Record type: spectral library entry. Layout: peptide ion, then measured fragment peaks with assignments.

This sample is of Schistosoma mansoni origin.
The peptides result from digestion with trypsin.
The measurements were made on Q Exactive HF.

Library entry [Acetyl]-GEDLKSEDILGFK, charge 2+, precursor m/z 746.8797
	1492.753 <265> <parent>
	1408.593 <41>
	1264.675 <68> <y11>
	1149.636 <62>
	1036.563 <689> <y9>
	1029.469 <51> <b9>
	1011.464 <35> <b9-H2O>
	916.386 <237> <b8>
	908.470 <1000> <y8>
	821.444 <104> <y7>
	692.396 <97> <y6>
	686.368 <40>
	659.366 <37>
	577.368 <212> <y5>
	573.288 <115>
	464.286 <271> <y4>
	457.192 <52> <b4>
	446.226 <47> <y8-NH3 2+>
	445.193 <75> <SEDI internal>
	396.685 <121>
	351.202 <379> <y3>
	344.108 <479> <b3>
	332.109 <95> <SED internal>
	331.198 <34>
	316.115 <50> <a3>
	294.181 <124> <y2>
	245.077 <214> <ED internal>
	244.166 <34>
	242.186 <47> <LK internal>
	229.081 <335> <b2>
	227.066 <59> <ED-H2O internal>
	201.123 <97>
	200.139 <100>
	197.837 <161>
	173.128 <41>
	147.112 <277> <y1>
	136.075 <35>
	130.086 <221> <y1-NH3>
	129.102 <614> <y1-H2O>
	120.081 <327> <imm F>
Chance of being right: 99%

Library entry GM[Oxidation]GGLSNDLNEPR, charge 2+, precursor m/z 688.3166
	1269.581 <169>
	1239.364 <35>
	1171.569 <799> <y11>
	1154.545 <33> <y11-NH3>
	1130.521 <47>
	1114.542 <186> <y10>
	1057.522 <193> <y9>
	1049.476 <34>
	1042.343 <52>
	954.413 <46>
	944.441 <1000> <y8>
	927.412 <47> <y8-NH3>
	920.441 <30>
	857.411 <304> <y7>
	743.368 <236> <y6>
	628.340 <387> <y5>
	626.293 <38>
	613.801 <37>
	610.252 <31>
	560.251 <134>
	515.258 <107> <y4>
	501.207 <30> <b6-H2O>
	404.197 <36>
	401.213 <44> <y3>
	400.227 <88>
	368.192 <110> <b5-CH4SO>
	341.218 <137>
	272.171 <476> <y2>
	262.085 <35> <b3>
	255.145 <70> <y2-NH3>
	244.166 <32>
	229.092 <61>
	205.064 <48> <b2>
	188.037 <141>
	175.119 <85> <y1>
	141.066 <61> <b2-CH4SO>
	136.075 <31>
	124.039 <301>
	120.081 <31>
	113.071 <34>
Chance of being right: 99%

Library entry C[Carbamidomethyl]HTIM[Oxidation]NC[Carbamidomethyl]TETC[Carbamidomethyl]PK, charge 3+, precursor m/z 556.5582
	1222.848 <283>
	782.099 <230>
	768.366 <211>
	749.316 <251>
	748.555 <229>
	735.331 <803> <y6>
	717.249 <204>
	659.263 <435> <b5>
	634.288 <367> <y5>
	588.278 <198>
	529.584 <251>
	505.950 <201>
	505.246 <735> <y4>
	424.556 <179>
	399.144 <201> <b3>
	393.430 <223>
	381.133 <225> <b3-H2O>
	298.096 <372> <b2>
	296.791 <144>
	244.165 <777> <y2>
	226.899 <156>
	226.154 <161> <y2-H2O>
	209.139 <158>
	200.178 <137>
	198.577 <1000>
	198.089 <111>
	181.554 <120>
	177.101 <117>
	156.610 <117>
	151.507 <104>
	147.071 <141>
	139.536 <118>
	133.042 <291> <a1>
	130.086 <124> <y1-NH3>
	129.102 <466> <y1-H2O>
Chance of being right: 99%

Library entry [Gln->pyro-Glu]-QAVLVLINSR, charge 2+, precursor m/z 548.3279
	971.058 <44>
	814.514 <60> <y7>
	753.033 <35>
	701.429 <411> <y6>
	641.129 <28>
	637.086 <29>
	602.361 <1000> <y5>
	511.535 <25>
	503.788 <26>
	494.133 <29>
	489.277 <220> <y4>
	472.250 <24> <y4-NH3>
	469.239 <23>
	467.423 <31>
	463.549 <29>
	433.514 <24>
	397.535 <22>
	397.420 <26>
	397.386 <142>
	397.360 <38>
	395.228 <268> <b4>
	392.207 <21>
	376.194 <106> <y3>
	368.012 <22>
	367.233 <134> <a4>
	359.167 <43> <y3-NH3>
	345.124 <25>
	313.772 <23>
	303.388 <48>
	282.144 <32> <b3>
	219.231 <18>
	185.164 <60>
	175.119 <47> <y1>
	147.072 <21>
	120.081 <76>
	99.747 <22>
	86.096 <642> <imm L/I>
	82.010 <19>
	80.530 <29>
	79.852 <22>
Chance of being right: 99%

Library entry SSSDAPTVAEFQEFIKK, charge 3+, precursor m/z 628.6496
	1605.800 <291> <y14-NH3>
	1605.557 <506>
	1549.489 <146>
	1340.727 <172>
	1309.448 <130>
	1238.672 <333> <y10>
	1139.603 <1000> <y9>
	1068.576 <285> <y8>
	1043.599 <207>
	973.454 <141>
	971.899 <106>
	939.526 <204> <y7>
	923.550 <139>
	863.998 <125>
	833.459 <150>
	810.471 <104>
	792.456 <105> <y6>
	737.364 <113>
	620.307 <130>
	551.330 <164>
	535.362 <191> <y4>
	401.421 <135>
	401.392 <108>
	306.144 <124>
	275.208 <138> <y2>
	215.139 <111>
	199.108 <156> <PT internal>
	198.884 <147>
	198.873 <182>
	187.144 <310>
	181.097 <161> <PT-H2O internal>
	177.102 <251>
	175.071 <199> <b2>
	171.113 <137> <VA internal>
	159.091 <119>
	157.060 <164> <b2-H2O>
	147.113 <145> <y1>
	147.076 <303> <a2>
	136.075 <165>
	130.086 <113> <y1-NH3>
Chance of being right: 99%